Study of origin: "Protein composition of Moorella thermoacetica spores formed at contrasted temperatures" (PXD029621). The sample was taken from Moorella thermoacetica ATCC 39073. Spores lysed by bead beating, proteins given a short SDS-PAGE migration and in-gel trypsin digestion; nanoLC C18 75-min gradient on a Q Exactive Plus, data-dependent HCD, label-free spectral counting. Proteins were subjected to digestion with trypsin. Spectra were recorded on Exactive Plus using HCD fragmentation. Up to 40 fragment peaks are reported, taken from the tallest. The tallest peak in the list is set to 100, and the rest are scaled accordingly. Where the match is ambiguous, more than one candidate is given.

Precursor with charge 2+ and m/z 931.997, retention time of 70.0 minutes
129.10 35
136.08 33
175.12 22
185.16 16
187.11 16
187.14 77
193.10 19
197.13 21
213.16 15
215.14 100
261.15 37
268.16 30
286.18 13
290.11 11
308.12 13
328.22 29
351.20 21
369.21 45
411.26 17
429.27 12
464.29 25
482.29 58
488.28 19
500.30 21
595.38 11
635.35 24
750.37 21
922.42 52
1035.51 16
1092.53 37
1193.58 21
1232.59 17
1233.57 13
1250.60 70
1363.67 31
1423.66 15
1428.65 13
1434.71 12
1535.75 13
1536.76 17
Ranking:
#1 TIITALGTGIGDDFNINK | confident
Mods: none | Elemental formula: C82H135N21O28 | Matched intensity: 76% | Bond coverage: 13 of 17 | Precursor neutral mass: 1861.979 Da | Stretches of unproven order: T1-I2, G11-D12, N15-I16, N17-K18
Interpreted peaks:
m/z 261.15: y2
m/z 488.28: y4
m/z 635.35: y5
m/z 750.37: y6
m/z 922.42: y8
m/z 1035.51: y9
m/z 1092.53: y10
m/z 1193.58: y11
m/z 1250.60: y12
m/z 1363.67: y13
m/z 1434.71: y14
m/z 1535.75: y15
m/z 215.14: b2
m/z 328.22: b3
m/z 429.27: b4
m/z 500.30: b5
m/z 129.10: y1-H2O
m/z 1232.59: y12-H2O
m/z 1233.57: y12-NH3
m/z 197.13: b2-H2O
m/z 411.26: b4-H2O
m/z 482.29: b5-H2O
m/z 595.38: b6-H2O
m/z 187.14: a2
m/z 268.16: int ITA-H2O
m/z 286.18: int ITA
m/z 1536.76: y15 M+1